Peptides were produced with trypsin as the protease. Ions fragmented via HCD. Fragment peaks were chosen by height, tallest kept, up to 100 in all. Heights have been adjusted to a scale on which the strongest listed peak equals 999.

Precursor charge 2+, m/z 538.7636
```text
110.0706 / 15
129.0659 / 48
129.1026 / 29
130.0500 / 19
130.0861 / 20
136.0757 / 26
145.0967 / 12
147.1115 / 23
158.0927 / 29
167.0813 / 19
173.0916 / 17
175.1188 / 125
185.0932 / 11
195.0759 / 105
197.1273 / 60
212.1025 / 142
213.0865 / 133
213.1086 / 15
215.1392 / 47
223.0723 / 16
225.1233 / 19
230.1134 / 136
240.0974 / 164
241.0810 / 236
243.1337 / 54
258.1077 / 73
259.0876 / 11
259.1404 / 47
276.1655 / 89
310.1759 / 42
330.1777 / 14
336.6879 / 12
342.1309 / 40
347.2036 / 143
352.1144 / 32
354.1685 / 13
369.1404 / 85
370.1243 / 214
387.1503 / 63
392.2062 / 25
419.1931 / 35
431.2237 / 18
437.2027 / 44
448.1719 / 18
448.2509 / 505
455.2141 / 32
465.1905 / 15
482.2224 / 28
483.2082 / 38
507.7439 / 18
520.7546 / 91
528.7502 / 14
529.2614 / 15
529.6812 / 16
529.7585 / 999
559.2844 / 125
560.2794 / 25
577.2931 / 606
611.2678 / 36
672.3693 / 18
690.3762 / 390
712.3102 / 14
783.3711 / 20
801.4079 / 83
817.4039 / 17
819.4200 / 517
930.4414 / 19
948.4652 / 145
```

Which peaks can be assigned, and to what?
ion	m/z
y1 +R	175.1188
y2 +T	276.1655
y3 +A	347.2036
y4 +T	448.2509
y5 +E	577.2931
y6 +L	690.3762
y7 +E	819.4200
y8 +E	948.4652
b2 +QE	258.1077
b3 +E	387.1503
y1-NH3	158.0927
y2-NH3	259.1404
y3-NH3	330.1777
y4-NH3	431.2237
y5-H2O	559.2844
y6-H2O	672.3693
y6-H2O^2+	336.6879
y7-H2O	801.4079
b2-H2O	240.0974
b2-NH3	241.0810
b3-H2O	369.1404
b3-NH3	370.1243
b4-H2O	482.2224
b4-NH3	483.2082
b5-H2O	611.2678
b6-H2O	712.3102
a2	230.1134
precursor-H2O^2+	529.7585
TA-CO internal	145.0967
TA internal	173.0916
EL-CO internal	215.1392
EL-H2O internal	225.1233
EL internal	243.1337

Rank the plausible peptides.
QEELETATR 0.99

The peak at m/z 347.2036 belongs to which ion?
Ion: y3. m/z: 347.2036. Corresponds to the last 3 residues (ATR), charge 1+.

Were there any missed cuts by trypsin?
Count: 0.

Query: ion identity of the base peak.
The identity of the m/z 529.7585 peak is precursor-H2O^2+: the whole peptide after loss of water.

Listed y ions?
y1, y2, y3, y4, y5, y6, y7 and y8.